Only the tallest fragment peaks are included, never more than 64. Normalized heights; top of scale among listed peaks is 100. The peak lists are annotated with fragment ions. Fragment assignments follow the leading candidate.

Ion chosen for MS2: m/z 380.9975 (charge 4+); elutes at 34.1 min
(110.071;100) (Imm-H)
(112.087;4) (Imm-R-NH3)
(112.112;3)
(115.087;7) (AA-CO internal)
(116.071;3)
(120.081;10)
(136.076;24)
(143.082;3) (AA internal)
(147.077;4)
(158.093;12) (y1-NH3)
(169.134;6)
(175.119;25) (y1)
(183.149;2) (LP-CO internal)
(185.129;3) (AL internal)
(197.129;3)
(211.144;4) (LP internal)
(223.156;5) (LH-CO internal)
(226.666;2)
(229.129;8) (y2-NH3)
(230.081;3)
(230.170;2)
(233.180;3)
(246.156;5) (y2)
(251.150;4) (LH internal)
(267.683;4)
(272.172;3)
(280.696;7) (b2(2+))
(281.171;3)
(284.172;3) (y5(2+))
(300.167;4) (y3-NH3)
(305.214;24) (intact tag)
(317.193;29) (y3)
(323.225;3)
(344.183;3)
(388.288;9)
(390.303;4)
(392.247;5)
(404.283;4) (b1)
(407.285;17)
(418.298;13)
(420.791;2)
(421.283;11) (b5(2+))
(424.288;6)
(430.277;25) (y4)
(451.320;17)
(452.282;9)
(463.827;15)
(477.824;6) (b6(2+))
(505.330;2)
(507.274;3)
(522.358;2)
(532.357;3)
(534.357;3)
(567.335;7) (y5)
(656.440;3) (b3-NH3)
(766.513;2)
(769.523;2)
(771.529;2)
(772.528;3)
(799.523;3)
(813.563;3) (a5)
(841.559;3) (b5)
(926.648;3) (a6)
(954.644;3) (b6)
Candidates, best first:
- [TMTpro]-VRLPALHIAAR, probability 99%
Formula: C63[13C]7H122N20[15N]2O15
Error: -1.7 ppm
Matched intensity: 61%
Backbone bonds with an ion: 8 of 10
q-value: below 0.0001
Neutral mass: 1519.961 Da
Order not shown by the fragments: L3-A5

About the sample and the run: The specimen is from Homo sapiens. Sample conditions: strain: LNCaP; material: nuclear lysate. The proteins underwent trypsin digestion. Instrument: Orbitrap Exploris 480 (fragmentation by HCD).